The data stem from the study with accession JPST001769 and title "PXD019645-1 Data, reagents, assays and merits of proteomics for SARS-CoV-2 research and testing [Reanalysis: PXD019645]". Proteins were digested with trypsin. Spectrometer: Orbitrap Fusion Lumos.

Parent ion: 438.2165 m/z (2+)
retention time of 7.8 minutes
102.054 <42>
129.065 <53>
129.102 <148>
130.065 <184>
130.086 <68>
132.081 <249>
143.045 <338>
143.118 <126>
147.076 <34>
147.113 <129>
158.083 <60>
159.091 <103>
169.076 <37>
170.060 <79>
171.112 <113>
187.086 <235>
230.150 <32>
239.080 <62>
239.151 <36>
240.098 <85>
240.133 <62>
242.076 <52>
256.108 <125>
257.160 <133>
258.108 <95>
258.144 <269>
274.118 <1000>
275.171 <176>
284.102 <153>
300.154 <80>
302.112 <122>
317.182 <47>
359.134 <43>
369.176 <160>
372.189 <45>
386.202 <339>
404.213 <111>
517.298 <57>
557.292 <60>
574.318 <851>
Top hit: DWGIEQK 0.98
Modified residues: none; Error: -0.0 ppm; Backbone bonds with an ion: 5 of 6; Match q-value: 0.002; Residues the ladder does not order: D1-W2
Ion assignments:
- a2, 274.118
- y5, 574.318
- y3-H2O, 386.202
- y2-NH3, 258.144
- y2, 275.171
- b2-H2O, 284.102
- y1-H2O, 129.102
- y2-H2O, 257.160
- y1, 147.113
- internal GI-CO, 143.118
- b2, 302.112
- internal GI, 171.112
- y3, 404.213
- imm(W), 159.091
- internal EQ, 258.108
- internal EQ-H2O, 240.098
- internal GIE, 300.154
- y1-NH3, 130.086
- y5-NH3, 557.292
- y4, 517.298
- y6-NH3²⁺, 372.189
- b3, 359.134
- imm(E), 102.054